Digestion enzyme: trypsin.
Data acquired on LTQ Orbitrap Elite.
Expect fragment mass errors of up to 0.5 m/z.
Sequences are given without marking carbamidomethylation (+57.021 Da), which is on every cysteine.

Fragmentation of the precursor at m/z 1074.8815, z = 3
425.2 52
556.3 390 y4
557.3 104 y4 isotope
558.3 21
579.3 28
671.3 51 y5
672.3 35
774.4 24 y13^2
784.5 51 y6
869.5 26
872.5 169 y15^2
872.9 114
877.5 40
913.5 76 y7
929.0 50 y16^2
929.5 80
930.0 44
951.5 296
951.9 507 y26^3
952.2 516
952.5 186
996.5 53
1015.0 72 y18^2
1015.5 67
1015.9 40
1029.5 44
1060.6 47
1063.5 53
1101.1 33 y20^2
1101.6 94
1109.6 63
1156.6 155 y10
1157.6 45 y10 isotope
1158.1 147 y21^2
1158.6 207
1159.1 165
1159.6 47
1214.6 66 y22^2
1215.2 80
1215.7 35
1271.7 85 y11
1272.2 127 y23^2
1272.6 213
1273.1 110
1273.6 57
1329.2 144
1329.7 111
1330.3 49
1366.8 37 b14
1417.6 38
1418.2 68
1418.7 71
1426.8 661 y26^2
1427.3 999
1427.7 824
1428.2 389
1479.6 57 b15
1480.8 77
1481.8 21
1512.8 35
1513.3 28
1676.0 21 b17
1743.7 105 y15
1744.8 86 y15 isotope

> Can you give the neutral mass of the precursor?
Neutral mass: 3221.623 Da; formula: (m/z − 1.00728) × 3.

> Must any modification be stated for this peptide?
None.

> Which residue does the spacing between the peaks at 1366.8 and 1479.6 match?
Between the peaks lies a gap of 112.8, matching leucine or isoleucine (L/I), for which the residue mass is 113.1.

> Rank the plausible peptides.
SLGLPVLDLNATGDIPVYIDGADEIDPHFR
Chance of being right: 0.99

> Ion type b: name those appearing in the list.
b14, b15 and b17.

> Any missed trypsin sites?
No missed sites.

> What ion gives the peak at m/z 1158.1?
Ion: y21^2. m/z: 1158.1. Corresponds to the last 21 residues (NATGDIPVYIDGADEIDPHFR), charge 2+.